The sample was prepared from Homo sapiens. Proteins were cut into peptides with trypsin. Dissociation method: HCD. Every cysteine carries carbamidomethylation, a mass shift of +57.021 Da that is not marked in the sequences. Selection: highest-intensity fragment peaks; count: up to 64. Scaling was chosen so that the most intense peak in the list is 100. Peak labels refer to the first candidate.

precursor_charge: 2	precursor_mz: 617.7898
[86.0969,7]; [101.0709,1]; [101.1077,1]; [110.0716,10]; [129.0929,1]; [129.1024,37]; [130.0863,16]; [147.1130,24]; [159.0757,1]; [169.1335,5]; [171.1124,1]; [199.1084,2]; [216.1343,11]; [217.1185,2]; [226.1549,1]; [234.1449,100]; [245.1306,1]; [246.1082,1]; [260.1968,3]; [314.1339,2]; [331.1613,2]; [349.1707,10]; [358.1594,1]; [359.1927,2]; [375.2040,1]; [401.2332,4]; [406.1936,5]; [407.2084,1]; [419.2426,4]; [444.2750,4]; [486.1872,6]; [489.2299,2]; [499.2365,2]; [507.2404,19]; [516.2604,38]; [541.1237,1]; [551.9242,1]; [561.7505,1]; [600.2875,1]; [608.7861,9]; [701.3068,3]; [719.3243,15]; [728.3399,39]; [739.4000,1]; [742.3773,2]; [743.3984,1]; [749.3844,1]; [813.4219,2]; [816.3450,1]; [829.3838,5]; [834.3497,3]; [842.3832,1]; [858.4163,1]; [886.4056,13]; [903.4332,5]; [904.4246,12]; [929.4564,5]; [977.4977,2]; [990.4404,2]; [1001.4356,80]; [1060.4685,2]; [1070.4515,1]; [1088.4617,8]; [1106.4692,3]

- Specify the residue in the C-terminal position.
  Lysine (K)

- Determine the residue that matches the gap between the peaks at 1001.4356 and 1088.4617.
  A difference of 87.0261 is observed; it matches serine (S), residue mass 87.0320.

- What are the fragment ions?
  147.1130 (y1 +K), 234.1449 (y2 +S), 349.1707 (y3 +N[Deamidated]), 406.1936 (y4 +G), 507.2404 (y5 +T), 719.3243 (y7 +PD), 834.3497 (y8 +D), 990.4404 (y9 +R), 245.1306 (b2 +IM), 401.2332 (b3 +R), 516.2604 (b4 +D), 728.3399 (b6 +PD), 829.3838 (b7 +T), 886.4056 (b8 +G), 1001.4356 (b9 +N[Deamidated]), 1088.4617 (b10 +S), 129.1024 (y1-H2O), 130.0863 (y1-NH3), 216.1343 (y2-H2O), 217.1185 (y2-NH3), 331.1613 (y3-H2O), 489.2299 (y5-H2O), 701.3068 (y7-H2O), 816.3450 (y8-H2O), 499.2365 (b4-NH3), 1070.4515 (b10-H2O), 858.4163 (a8), 1060.4685 (a10), 608.7861 (precursor-H2O(2+)), 159.0757 (internal-TG), 314.1339 (internal-PDT), 86.0969 (imm. L/I), 101.1077 (imm. K)

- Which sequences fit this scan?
  IMRDPDTGN[Deamidated]SK (99%)

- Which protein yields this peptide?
  Splicing factor 3B subunit 4 (SF3B4, Q15427), residues 132 to 142.